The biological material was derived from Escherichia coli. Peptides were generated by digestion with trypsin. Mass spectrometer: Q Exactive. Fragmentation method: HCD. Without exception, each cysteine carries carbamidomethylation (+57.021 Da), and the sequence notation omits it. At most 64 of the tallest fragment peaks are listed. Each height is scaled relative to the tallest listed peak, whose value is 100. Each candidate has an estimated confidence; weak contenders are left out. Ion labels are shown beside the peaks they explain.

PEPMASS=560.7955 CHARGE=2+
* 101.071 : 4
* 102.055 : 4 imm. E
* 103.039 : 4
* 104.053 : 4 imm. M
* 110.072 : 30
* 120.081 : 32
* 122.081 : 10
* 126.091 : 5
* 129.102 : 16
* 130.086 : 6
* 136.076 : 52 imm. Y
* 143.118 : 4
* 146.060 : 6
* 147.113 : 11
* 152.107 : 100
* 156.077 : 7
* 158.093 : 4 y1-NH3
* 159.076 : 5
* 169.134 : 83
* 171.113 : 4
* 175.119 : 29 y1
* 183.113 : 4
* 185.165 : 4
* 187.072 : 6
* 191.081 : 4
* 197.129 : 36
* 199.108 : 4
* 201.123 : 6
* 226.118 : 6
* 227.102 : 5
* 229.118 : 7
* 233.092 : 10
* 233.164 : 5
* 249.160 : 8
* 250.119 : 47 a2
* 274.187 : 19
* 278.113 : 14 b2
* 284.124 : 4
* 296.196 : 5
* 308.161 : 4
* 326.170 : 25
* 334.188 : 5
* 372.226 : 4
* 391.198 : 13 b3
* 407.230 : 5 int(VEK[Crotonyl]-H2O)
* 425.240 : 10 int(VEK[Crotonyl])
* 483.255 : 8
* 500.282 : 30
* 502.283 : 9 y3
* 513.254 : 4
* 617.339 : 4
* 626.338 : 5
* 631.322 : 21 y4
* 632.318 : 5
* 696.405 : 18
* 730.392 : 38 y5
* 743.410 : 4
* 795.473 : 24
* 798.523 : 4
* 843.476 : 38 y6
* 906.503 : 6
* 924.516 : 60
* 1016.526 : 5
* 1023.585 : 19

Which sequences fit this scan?
- NYLVEK[Crotonyl]MR, 99%

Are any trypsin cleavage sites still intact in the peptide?
Count: 0.

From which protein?
Fumarate hydratase class I, aerobic (fumA, Q8X4P8), residues 210 to 217.